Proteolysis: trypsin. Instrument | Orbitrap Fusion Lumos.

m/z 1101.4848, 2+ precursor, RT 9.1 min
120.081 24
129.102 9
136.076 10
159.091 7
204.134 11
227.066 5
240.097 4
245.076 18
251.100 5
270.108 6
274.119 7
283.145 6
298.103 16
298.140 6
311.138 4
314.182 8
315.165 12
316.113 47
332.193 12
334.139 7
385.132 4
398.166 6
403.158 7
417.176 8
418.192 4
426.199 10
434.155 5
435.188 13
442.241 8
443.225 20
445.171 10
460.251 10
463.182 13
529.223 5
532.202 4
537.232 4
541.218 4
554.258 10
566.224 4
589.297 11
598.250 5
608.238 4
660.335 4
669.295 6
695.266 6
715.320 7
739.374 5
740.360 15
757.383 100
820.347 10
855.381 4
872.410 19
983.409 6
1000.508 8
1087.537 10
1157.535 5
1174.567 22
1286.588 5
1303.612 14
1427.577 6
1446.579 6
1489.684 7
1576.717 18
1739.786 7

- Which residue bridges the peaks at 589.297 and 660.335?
  The interval measures 71.038 and matches alanine (A), residue mass 71.037.

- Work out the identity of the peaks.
  y(2) at 204.134, y(3) at 332.193, y(4) at 460.251, y(5) at 589.297, y(6) at 660.335, y(7) at 757.383, y(8) at 872.410, y(9) at 1000.508, y(10) at 1087.537, y(11) at 1174.567, y(12) at 1303.612, y(13) at 1489.684, y(14) at 1576.717, y(15) at 1739.786, b(2) at 245.076, b(3) at 316.113, b(4) at 463.182, y(1)-H2O at 129.102, y(3)-H2O at 314.182, y(3)-NH3 at 315.165, y(4)-H2O at 442.241, y(4)-NH3 at 443.225, y(7)-H2O at 739.374, y(7)-NH3 at 740.360, y(8)-NH3 at 855.381, y(11)-NH3 at 1157.535, y(12)-NH3 at 1286.588, b(2)-H2O at 227.066, b(3)-H2O at 298.103, b(4)-H2O at 445.171, b(5)-H2O at 608.238, b(6)-H2O at 695.266, b(12)-H2O at 1427.577, a(4) at 435.188, int. YS at 251.100, int. SW at 274.119, int. FY-CO at 283.145, int. PAE at 298.140, int. FY at 311.138, int. DAF at 334.139, int. SWE at 403.158, int. SSKD at 418.192, int. PAEQ at 426.199, int. PAEQQ at 554.258, int. YSWE at 566.224, imm(F) at 120.081, imm(Y) at 136.076, imm(W) at 159.091

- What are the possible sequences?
  EDAFYSWESSKDPAEQQGK (confidence 99%)